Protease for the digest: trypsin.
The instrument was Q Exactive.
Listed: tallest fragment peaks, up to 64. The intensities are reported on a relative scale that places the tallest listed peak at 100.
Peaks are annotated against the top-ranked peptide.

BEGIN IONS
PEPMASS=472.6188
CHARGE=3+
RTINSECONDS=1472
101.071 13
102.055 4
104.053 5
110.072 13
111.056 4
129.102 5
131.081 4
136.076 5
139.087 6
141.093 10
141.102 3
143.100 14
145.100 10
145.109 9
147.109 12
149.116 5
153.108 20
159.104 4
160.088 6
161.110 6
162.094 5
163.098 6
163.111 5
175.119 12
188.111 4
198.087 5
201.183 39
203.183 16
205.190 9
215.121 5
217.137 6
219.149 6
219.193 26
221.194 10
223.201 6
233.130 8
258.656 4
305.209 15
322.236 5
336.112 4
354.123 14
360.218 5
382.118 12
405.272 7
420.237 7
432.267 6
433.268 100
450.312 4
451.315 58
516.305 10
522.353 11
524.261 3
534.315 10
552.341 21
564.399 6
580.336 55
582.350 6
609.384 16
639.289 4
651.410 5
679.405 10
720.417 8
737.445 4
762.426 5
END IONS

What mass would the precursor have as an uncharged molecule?
A neutral mass of 1414.835 Da follows from (m/z − 1.00728) × 3.

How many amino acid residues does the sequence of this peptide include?
7 residues long.

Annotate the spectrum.
mz,ion
451.315,y1 +K(itraq8)
522.353,y2 +A
609.384,y3 +S
737.445,y4 +Q
433.268,b1 +(itraq8)-Q
580.336,b2 +F
679.405,b3 +V
720.417,y4-NH3
360.218,y4-H2O 2+
405.272,a1
552.341,a2
651.410,a3
101.071,immonium Q
305.209,cleaved tag

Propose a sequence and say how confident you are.
(itraq8)-QFVQSAK(itraq8)
Est. probability: 99%

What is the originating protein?
Talin-1 (TLN1, Q9Y490), residues 1524 to 1530.